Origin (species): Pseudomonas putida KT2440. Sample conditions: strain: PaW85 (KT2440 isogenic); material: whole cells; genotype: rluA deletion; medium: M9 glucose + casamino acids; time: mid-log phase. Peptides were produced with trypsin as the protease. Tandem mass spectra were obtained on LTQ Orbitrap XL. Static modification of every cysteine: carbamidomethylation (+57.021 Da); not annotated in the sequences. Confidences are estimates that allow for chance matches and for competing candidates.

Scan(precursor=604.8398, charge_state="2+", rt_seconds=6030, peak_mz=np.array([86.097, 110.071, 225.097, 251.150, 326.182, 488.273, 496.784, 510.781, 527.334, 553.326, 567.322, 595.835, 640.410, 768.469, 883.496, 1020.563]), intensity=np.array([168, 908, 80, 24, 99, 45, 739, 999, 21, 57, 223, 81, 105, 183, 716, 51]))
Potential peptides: {"RVLSAIQDHLG": "near certain"}
Elemental formula: C52H89N17O16 | Monoisotopic mass: 1207.6673 Da | Mass error: -1.9 ppm | Share of listed intensity explained: 80% | Cleavages seen: 6 of 10 | Protein's organism: Pseudomonas putida | Measured neutral mass: 1207.665 Da | Order taken from the database: R1-A5
Interpreted peaks: 86.097 = imm. L/I, 110.071 = imm. H, 251.150 = internal HL, 326.182 = y3, 510.781 = b9 2+, 527.334 = b5, 567.322 = b10 2+, 595.835 = p-H2O 2+, 640.410 = b6, 768.469 = b7, 883.496 = b8, 1020.563 = b9